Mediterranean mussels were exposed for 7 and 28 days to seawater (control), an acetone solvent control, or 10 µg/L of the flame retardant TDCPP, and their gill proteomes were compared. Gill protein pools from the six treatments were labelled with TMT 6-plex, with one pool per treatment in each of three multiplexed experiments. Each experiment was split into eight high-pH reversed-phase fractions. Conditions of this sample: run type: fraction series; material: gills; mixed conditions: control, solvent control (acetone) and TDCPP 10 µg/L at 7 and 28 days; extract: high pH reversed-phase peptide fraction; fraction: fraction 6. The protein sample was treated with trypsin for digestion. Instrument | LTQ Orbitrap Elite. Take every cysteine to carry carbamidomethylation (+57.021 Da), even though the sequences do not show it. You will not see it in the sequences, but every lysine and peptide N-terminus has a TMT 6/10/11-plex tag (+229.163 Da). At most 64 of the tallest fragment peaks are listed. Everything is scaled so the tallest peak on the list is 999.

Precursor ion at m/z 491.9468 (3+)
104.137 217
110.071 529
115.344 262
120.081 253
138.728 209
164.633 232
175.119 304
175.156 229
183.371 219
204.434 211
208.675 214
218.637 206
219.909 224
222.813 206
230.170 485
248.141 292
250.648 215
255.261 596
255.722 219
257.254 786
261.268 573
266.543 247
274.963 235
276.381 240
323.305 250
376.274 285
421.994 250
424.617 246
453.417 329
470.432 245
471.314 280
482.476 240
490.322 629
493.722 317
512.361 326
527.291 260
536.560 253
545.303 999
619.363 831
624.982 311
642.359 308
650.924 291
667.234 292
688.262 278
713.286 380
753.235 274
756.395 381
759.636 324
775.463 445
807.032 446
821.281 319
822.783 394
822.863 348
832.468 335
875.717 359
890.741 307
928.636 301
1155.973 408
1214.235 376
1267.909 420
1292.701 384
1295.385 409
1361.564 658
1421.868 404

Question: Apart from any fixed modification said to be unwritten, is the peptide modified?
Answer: The answer is no.

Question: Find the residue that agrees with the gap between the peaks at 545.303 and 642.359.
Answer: Measured gap 97.056 versus residue mass 97.053: a match to proline (P).

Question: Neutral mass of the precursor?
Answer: The expression (m/z − 1.00728) × 3 evaluates to 1472.819 Da.

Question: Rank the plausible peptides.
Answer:
* LFEVGGPPATTR | 99%

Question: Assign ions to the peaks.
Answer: y1 +R at 175.12; y5 at 545.30; y6 +P at 642.36; y8 +GG at 756.40; b2 +LF at 490.32; b3 +E at 619.36; b5 +VG at 775.46; b6 +G at 832.47; y5-H2O at 527.29; imm F at 120.08; cleaved tag at 230.17

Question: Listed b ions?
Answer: b2, b3, b5 and b6.

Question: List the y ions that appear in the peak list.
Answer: y1, y5, y6 and y8.